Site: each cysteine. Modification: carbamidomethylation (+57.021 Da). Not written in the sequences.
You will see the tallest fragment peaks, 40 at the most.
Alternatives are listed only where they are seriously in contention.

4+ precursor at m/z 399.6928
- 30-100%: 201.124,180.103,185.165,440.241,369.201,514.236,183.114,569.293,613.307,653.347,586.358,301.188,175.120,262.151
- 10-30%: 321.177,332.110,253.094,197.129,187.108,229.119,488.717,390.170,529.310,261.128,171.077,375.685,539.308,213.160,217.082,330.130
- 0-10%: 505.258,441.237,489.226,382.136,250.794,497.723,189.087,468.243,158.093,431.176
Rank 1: LM(ox)EVLEDHVDHSR (prob. 0.99)
Modified residues: oxidation on M2
Intensity explained: 26%
Backbone bonds with an ion: 8 of 12
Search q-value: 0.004
Measured neutral mass: 1594.742 Da
Assigned peaks: 175.120 -> y1 | 262.151 -> y2 | 514.236 -> y4 | 613.307 -> y5 | 375.685 -> y6²⁺ | 250.794 -> y6³⁺ | 497.723 -> y8²⁺ | 261.128 -> b2 | 390.170 -> b3 | 158.093 -> y1-NH3 | 488.717 -> y8-H2O²⁺ | 197.129 -> b2-CH4SO | 382.136 -> int(EDH)

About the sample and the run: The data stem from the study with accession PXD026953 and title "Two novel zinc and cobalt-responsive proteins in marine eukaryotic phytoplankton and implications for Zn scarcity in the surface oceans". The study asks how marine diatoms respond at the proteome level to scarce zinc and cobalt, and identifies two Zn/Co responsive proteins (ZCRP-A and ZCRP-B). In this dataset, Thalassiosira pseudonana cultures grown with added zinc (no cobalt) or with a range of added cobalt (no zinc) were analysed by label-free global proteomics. The sample: organism: Thalassiosira pseudonana; strain: CCMP1335; material: whole cells; treatment: cobalt added (no zinc); time: log phase; medium: EDTA-buffered trace metal seawater medium. The proteins underwent trypsin digestion. For these measurements the instrument was Q Exactive.